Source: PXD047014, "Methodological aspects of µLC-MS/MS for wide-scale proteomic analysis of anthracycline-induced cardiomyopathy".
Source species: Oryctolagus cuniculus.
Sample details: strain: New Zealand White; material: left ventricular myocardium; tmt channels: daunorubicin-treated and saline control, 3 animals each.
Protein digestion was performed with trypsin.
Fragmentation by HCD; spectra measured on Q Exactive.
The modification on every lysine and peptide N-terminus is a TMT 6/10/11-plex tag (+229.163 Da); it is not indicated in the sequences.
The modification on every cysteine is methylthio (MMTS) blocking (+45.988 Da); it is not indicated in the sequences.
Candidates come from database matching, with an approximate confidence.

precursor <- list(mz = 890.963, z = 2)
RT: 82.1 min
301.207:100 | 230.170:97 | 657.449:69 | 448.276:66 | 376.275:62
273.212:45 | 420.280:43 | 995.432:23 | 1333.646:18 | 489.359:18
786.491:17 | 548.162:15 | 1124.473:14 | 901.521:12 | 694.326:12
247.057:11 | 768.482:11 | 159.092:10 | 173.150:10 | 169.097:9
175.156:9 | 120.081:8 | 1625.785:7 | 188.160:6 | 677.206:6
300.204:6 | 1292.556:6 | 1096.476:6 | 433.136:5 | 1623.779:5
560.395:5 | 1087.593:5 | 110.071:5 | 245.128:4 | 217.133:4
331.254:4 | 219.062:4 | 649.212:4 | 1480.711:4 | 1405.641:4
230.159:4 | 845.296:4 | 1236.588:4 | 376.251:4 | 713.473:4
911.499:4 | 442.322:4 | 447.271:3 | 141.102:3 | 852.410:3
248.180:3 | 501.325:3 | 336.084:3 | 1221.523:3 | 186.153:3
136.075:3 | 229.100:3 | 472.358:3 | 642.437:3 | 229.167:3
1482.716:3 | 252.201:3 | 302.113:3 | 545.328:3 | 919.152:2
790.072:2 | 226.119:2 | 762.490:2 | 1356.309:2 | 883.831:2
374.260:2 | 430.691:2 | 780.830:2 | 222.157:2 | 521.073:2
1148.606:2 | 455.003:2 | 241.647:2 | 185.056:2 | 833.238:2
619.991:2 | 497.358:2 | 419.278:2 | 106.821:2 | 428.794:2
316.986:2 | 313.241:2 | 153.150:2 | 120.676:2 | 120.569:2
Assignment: AFPCWDEPAIK (99%)
PTMs: only the fixed ones; Theoretical neutral mass: 1779.9094 Da; Matched intensity: 81%; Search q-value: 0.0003; Protein: Aminopeptidase (NPEPPS, G1U2R2); Organism: Oryctolagus cuniculus
Explained peaks:
120.081	imm. F
141.102	PA-CO internal
159.092	imm. W
169.097	PA internal
217.133	FP-CO internal
219.062	PC-CO internal
230.170	tag ion
245.128	FP internal
247.057	PC internal
273.212	a1
301.207	b1
302.113	WD internal
336.084	CW internal
376.275	y1
420.280	a2
433.136	PCW internal
448.276	b2
489.359	y2
545.328	b3
548.162	PCWD internal
560.395	y3
657.449	y4
677.206	PCWDE internal
694.326	b4
768.482	y5-H2O
786.491	y5
901.521	y6
995.432	b6
1087.593	y7
1096.476	a7
1124.473	b7
1221.523	b8
1236.588	y8
1292.556	b9
1333.646	y9
1405.641	b10
1480.711	y10